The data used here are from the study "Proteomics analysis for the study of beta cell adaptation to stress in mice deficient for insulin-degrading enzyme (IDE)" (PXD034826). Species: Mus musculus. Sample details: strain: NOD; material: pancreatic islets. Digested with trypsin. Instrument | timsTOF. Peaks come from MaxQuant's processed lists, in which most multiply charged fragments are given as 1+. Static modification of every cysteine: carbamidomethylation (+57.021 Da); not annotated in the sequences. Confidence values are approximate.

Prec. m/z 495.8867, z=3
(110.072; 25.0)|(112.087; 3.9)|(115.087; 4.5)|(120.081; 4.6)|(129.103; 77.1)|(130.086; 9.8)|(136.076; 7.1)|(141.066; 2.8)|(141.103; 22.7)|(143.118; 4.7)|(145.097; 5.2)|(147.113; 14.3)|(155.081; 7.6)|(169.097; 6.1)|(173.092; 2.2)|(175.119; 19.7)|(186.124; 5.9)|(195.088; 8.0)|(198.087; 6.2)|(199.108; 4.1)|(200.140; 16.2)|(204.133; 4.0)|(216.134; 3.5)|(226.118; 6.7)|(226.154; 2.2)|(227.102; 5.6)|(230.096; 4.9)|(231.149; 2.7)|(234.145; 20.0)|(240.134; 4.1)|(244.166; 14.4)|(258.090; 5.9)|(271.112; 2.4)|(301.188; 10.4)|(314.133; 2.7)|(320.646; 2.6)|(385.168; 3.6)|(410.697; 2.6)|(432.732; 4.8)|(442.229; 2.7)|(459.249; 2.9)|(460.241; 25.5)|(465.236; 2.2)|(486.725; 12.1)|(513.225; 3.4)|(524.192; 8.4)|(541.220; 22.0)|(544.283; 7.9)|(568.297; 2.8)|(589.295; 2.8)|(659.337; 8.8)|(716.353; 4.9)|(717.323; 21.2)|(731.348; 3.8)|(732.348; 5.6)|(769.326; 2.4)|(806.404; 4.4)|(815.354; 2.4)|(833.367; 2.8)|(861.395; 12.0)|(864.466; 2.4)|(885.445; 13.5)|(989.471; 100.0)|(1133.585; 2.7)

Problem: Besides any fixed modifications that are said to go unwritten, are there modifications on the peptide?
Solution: No modification to report.

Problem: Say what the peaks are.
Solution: 110.072 imm H, 129.103 y1-H2O, 130.086 y1-NH3, 147.113 y1, 173.092 y3-H2O++, 216.134 a2, 226.118 b2-H2O, 227.102 b2-NH3, 234.145 y2, 271.112 b4++, 314.133 int PES, 320.646 b5++, 385.168 b6++, 442.229 y4-H2O, 460.241 y4, 513.225 a4, 524.192 b4-NH3, 541.220 b4, 717.323 y6, 769.326 b6

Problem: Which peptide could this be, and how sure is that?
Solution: KDCHVEPCPESK
Assignment confidence: confident

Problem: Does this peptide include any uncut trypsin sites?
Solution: The peptide has 1, after K1.

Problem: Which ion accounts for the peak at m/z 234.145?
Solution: That peak, m/z 234.145, is y2: the last 2 residues (SK), charge 1+.

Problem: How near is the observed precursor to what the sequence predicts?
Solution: Taking 495.8869 as the calculated m/z, the error equals -0.4 ppm.